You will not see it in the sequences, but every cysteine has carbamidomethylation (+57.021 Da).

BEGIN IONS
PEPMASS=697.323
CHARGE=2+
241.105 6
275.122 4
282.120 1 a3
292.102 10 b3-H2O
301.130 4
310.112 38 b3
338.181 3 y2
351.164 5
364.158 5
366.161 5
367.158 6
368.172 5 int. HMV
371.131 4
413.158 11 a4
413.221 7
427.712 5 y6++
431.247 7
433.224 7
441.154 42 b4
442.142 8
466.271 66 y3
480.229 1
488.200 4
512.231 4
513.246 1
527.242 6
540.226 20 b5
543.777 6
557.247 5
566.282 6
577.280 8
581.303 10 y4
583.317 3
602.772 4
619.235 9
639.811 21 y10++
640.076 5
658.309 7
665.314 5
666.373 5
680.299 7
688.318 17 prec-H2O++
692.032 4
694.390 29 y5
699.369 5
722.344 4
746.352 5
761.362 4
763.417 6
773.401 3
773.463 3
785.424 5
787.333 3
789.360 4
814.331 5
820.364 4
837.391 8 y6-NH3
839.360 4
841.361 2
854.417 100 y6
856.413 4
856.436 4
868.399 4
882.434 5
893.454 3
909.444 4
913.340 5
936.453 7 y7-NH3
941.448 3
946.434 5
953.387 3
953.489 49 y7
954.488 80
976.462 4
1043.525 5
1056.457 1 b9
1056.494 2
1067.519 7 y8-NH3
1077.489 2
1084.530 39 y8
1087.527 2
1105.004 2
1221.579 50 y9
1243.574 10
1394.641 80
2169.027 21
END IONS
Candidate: DGHMVCLDKYR
Confidence: 0.99
PTMs: only the fixed ones
Monoisotopic mass: 1392.6278 Da
Bond coverage: 9 of 10
Neutral mass: 1392.631 Da
Stretches of unproven order: Y10-R11

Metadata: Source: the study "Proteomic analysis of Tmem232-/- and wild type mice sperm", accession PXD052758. Species sampled: Mus musculus. Sample conditions: material: sperm from caudal epididymis; time: 8 weeks old; multiplexed genotypes: Tmem232 knockout and wild type. The enzyme used for digestion was trypsin. Spectra were acquired on timsTOF Pro. Multiply charged fragments may be listed at their singly charged m/z, since the data were charge-deconvoluted.